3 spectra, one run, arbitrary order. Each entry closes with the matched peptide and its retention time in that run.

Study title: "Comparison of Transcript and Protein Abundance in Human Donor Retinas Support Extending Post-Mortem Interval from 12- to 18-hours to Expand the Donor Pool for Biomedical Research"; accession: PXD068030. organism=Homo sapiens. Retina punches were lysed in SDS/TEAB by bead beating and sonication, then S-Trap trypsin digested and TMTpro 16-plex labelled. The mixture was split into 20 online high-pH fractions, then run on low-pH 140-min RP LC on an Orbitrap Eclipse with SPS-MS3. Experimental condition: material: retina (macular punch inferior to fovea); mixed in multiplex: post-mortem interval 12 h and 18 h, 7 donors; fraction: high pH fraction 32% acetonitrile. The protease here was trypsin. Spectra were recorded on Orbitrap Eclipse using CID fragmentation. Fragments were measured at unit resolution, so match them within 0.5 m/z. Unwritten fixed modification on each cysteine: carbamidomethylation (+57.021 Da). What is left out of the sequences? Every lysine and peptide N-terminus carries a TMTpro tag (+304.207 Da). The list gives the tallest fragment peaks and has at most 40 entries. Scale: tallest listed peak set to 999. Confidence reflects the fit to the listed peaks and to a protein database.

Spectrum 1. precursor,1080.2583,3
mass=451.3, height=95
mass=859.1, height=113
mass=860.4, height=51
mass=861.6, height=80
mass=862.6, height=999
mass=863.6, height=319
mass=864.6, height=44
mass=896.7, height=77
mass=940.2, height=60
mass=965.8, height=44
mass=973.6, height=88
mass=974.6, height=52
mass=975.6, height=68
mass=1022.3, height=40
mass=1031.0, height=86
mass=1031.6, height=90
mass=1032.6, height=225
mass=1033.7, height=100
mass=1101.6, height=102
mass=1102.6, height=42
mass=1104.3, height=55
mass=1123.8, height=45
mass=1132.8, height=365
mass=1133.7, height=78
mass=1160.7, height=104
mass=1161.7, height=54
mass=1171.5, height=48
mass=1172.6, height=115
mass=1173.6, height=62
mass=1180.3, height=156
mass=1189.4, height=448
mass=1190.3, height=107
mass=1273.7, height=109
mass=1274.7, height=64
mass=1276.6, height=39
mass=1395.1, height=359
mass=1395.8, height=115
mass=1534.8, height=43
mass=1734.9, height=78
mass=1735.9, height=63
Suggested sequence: DIAQQLQATCTSLGSSIQGLPTNVK
Conf.: high
Marked peaks:
451.3: y1
859.1: b13-H2O(2+)
860.4: b5
862.6: y5
863.6: y5 M+1
896.7: b14(2+)
940.2: b15(2+)
973.6: b6
974.6: b6 M+1
975.6: y6
1031.0: b17-H2O(2+)
1032.6: y7
1033.7: y7 M+1
1101.6: b7
1102.6: b7 M+1
1104.3: b18(2+)
1123.8: b19-H2O(2+)
1132.8: b19(2+)
1160.7: y8
1161.7: y8 M+1
1172.6: b8
1173.6: b8 M+1
1180.3: b20-H2O(2+)
1189.4: b20(2+)
1273.7: y9 or b9
1395.1: b24(2+)
1534.8: b11
1734.9: b13
1735.9: b13 M+1
Eluted at 85.4 min

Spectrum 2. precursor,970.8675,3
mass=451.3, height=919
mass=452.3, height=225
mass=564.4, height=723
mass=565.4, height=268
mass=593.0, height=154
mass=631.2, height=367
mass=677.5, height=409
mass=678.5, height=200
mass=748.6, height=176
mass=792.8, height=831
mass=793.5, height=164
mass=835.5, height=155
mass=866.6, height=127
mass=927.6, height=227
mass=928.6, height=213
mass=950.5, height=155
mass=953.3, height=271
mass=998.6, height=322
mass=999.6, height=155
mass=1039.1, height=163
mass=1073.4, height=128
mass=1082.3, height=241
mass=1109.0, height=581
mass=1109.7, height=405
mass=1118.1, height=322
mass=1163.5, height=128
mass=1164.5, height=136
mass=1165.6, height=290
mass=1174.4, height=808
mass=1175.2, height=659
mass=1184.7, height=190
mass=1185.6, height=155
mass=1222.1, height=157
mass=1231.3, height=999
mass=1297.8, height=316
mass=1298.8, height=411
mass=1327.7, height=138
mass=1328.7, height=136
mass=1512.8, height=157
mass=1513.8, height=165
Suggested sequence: GLGGPGAIAWISQAFDDDSALLK
Conf.: high
Marked peaks:
451.3: y1
452.3: y1 M+1
564.4: y2
565.4: y2 M+1
593.0: b10(2+)
677.5: y3
678.5: y3 M+1
748.6: y4
792.8: b14(2+)
835.5: y5
927.6: b8
950.5: y6
998.6: b9
999.6: b9 M+1
1082.3: b19(2+)
1174.4: b21(2+)
1184.7: b10
1185.6: b10 M+1
1222.1: b22-H2O(2+) or b22-NH3(2+)
1297.8: b11
1327.7: y9
1328.7: y9 M+1
1512.8: b13
1513.8: b13 M+1
Eluted at 115.1 min

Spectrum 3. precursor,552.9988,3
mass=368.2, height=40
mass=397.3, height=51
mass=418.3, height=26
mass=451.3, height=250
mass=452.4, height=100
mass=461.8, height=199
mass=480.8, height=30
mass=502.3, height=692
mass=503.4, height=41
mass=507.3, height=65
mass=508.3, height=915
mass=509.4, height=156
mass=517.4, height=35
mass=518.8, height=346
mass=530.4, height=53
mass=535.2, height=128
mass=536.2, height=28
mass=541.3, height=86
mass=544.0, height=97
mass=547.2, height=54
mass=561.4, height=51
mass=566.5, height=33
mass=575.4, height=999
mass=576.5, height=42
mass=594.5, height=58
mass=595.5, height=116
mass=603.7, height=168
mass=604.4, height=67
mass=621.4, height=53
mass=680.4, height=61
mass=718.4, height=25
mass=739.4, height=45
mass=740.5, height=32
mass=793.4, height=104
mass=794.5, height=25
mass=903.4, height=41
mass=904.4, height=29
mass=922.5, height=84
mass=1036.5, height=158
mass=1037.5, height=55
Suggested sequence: IFDLENLGK
Conf.: high
Marked peaks:
368.2: y4(2+)
397.3: b4(2+)
418.3: b1
451.3: y1
452.4: y1 M+1
461.8: b5(2+)
508.3: y2
509.4: y2 M+1
518.8: b6(2+)
566.5: b7-H2O(2+)
575.4: b7(2+)
603.7: b8(2+)
621.4: y3
680.4: b3
718.4: y4-NH3
793.4: b4
794.5: b4 M+1
922.5: b5
1036.5: b6
1037.5: b6 M+1
Eluted at 82.0 min